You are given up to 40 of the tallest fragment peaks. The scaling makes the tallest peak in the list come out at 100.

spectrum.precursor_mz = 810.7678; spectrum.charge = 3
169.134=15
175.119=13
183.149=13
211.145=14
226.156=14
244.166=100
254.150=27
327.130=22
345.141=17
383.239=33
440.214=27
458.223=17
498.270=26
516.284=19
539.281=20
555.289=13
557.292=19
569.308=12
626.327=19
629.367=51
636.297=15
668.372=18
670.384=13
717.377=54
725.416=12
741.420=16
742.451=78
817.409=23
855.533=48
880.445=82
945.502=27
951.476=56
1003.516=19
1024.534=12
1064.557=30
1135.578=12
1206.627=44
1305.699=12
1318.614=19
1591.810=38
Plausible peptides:
  GAESIVLAGGAQAVAALAYGTESVPK [very strong, 99%]
Mods: none; Chemical formula: C107H176N28O36; Theoretical neutral mass: 2429.2802 Da; Mass error: +0.6 ppm; Explained intensity: 50%; Bond coverage: 13 of 25; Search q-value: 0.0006; Protein's organism: Verticillium dahliae; Observed mass: 2429.282 Da; Stretches of unproven order: G1-S4, G9-A13, G20-V24, P25-K26
Ion assignments:
* 226.156 = y2-H2O
* 244.166 = y2
* 327.130 = b4-H2O
* 345.141 = b4
* 440.214 = b5-H2O
* 458.223 = b5
* 539.281 = b6-H2O
* 557.292 = b6
* 670.384 = b7
* 717.377 = y7
* 741.420 = b8
* 880.445 = y8
* 951.476 = y9
* 1064.557 = y10
* 1135.578 = y11
* 1206.627 = y12
* 1305.699 = y13

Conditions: Sample source (organism): Verticillium dahliae JR2. Sample details: strain: JR2; material: mycelium; medium: simulated xylem medium; time: 2 days; extract: GFP pull-down eluate. Digestion: trypsin. MS/MS acquired on Q Exactive HF. Note that fragments of known charge are reported as if singly charged.